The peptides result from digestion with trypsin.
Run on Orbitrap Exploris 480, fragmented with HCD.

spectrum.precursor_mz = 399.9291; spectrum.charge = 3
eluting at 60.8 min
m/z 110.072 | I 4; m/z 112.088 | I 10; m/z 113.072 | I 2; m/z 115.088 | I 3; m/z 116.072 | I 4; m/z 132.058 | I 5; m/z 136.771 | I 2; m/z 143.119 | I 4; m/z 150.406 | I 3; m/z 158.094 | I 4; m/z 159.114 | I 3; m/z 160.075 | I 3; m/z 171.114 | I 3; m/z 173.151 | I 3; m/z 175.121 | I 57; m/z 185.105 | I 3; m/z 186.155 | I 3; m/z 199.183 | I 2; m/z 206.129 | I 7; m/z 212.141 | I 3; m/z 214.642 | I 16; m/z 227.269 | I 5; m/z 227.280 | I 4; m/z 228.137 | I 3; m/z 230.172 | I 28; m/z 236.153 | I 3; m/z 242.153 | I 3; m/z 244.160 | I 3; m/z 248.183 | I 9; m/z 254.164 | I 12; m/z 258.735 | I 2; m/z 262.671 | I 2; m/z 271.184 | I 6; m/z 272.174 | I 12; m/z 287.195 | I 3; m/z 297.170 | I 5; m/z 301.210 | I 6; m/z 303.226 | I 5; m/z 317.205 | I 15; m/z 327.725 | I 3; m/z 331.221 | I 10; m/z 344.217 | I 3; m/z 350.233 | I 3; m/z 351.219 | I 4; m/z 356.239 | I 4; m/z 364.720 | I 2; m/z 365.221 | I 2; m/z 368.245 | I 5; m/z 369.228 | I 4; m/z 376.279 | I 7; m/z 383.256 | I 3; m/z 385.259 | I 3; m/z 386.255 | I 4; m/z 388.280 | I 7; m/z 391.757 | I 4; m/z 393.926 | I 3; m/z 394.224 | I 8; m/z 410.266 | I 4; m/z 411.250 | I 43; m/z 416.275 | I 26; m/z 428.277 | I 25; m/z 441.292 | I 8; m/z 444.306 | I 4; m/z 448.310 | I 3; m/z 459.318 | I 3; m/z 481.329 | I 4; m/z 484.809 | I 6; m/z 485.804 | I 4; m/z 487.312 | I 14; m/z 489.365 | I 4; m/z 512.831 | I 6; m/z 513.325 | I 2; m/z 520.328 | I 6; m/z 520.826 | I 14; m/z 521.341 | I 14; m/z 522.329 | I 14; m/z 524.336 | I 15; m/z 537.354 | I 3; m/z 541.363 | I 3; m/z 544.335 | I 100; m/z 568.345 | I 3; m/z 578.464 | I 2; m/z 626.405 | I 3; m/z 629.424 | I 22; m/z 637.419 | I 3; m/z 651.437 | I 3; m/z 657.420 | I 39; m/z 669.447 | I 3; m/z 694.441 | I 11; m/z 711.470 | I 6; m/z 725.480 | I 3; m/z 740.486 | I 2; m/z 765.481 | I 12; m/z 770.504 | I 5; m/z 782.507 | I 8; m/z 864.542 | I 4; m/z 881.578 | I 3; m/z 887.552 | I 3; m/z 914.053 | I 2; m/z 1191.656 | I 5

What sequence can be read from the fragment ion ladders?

For the precursor at m/z 399.9291 in charge state 3+, the neutral mass is 1196.765 Da.

The y ions, taken from the C-terminus, build up from water plus a proton (19.018):
y1 175.121: +156.103 = R
y2 331.221: +156.100 = R
y3 428.277: +97.056 = P
y4 541.363: +113.086 = L/I
y6 711.470: +170.107 = a gap (could be A + V, or G + L/I, in either order)
y7 782.507: +71.037 = A
y8 881.578: +99.071 = V
End of the y ladder to MH+: 316.19 = S with the terminal +229.16

b ladder from the N-terminus, baseline proton = 1.007:
b1 317.205: +316.198 = S with the terminal +229.16
b2 416.275: +99.070 = V
b3 487.312: +71.037 = A
b4 544.335: +57.023 = G
b5 657.420: +113.085 = L/I
b6 770.504: +113.084 = L/I
Interval from the last b ion to the full peptide (MH+ less H2O): 409.26 = a gap, left open

It matches (tmt)-SVAGLLPRR, which is 1196.756 Da by calculation. These steps cannot tell L from I.

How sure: near certain
Annotated peaks: 112.088 -> immonium R-NH3; 143.119 -> internal-VA-CO; 158.094 -> y1-NH3; 171.114 -> internal-VA; 175.121 -> y1; 206.129 -> y3-NH3++; 214.642 -> y3++; 228.137 -> internal-VAG; 230.172 -> intact tag; 242.153 -> internal-AGL; 254.164 -> internal-PR; 262.671 -> y4-NH3++; 271.184 -> y4++; 317.205 -> b1; 327.725 -> y5++; 331.221 -> y2; 356.239 -> y6++; 388.280 -> a2; 391.757 -> y7++; 393.926 -> parent-H2O+++; 410.266 -> y3-H2O; 411.250 -> y3-NH3; 416.275 -> b2; 428.277 -> y3; 441.292 -> y8++; 459.318 -> a3; 487.312 -> b3; 524.336 -> y4-NH3; 541.363 -> y4; 544.335 -> b4; 629.424 -> a5; 637.419 -> y5-NH3; 657.420 -> b5; 694.441 -> y6-NH3; 711.470 -> y6; 765.481 -> y7-NH3; 770.504 -> b6; 782.507 -> y7; 864.542 -> y8-NH3; 881.578 -> y8